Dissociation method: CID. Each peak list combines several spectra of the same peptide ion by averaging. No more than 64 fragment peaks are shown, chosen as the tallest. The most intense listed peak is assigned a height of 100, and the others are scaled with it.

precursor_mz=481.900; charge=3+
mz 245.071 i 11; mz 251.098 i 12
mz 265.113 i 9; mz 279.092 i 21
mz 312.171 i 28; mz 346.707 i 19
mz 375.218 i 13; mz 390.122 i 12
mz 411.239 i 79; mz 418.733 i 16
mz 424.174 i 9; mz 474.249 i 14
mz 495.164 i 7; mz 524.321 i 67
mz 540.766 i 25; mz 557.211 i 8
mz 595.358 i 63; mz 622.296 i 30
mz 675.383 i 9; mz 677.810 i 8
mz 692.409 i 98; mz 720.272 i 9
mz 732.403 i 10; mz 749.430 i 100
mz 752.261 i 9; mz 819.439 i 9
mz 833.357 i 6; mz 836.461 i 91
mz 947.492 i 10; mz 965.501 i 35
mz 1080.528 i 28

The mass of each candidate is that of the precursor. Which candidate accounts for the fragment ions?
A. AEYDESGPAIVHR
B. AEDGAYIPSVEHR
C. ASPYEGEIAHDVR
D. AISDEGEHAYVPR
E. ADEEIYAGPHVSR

A

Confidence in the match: confident, 99%
Annotation: y_7 (749.430); y_6 (692.409); y_8 (836.461); y_3 (411.239); y_4 (524.321); y_5 (595.358); y_9 (965.501); y_11++ (622.296); y_10 (1080.528); y_2 (312.171); y_10++ (540.766); int. YD (279.092); y_6++ (346.707); y_8++ (418.733); y_9-H2O++ (474.249); y_7++ (375.218); int. YD-CO (251.098); int. DE (245.071); y_9-H2O (947.492); y_7-NH3 (732.403); b_7 (752.261); y_8-NH3 (819.439); y_6-NH3 (675.383); y_12-H2O++ (677.810); int. YDES (495.164)